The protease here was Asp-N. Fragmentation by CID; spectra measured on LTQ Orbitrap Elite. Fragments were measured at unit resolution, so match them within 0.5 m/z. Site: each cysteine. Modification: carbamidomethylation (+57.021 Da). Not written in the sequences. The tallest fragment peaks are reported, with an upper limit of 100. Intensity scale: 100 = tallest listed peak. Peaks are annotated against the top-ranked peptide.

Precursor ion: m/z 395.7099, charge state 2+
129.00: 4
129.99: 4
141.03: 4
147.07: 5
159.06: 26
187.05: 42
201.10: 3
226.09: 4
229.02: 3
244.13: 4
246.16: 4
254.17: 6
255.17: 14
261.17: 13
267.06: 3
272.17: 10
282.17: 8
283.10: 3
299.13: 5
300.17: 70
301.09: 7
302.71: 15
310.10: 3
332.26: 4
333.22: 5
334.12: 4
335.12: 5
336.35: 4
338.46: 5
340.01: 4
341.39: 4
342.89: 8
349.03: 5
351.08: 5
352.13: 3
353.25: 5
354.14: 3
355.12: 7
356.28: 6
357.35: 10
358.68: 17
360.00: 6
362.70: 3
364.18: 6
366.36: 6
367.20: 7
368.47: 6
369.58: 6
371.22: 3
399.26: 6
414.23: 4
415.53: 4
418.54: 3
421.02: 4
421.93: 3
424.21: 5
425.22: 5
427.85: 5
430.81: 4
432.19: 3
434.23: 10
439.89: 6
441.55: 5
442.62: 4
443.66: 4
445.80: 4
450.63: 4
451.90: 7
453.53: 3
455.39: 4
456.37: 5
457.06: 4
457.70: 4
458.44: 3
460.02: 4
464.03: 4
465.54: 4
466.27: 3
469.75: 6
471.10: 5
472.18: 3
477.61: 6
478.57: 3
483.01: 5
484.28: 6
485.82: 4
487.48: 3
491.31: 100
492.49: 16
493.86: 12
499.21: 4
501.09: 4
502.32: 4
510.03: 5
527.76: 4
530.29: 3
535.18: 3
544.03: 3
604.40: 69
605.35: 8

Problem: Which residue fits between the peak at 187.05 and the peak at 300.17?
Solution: The interval measures 113.12 and matches leucine or isoleucine (L/I), residue mass 113.08.

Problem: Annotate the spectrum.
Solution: y_1 147.07, y_2 261.17, y_4 491.31, y_5 604.40, y_5(2+) 302.71, b_2 187.05, b_3 300.17, b_4 399.26, b_5 530.29, b_3-H2O 282.17, a_2 159.06, a_3 272.17, y_4 13C 492.49, y_5 13C 605.35

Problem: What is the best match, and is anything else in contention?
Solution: DALVMNK
Confidence: very strong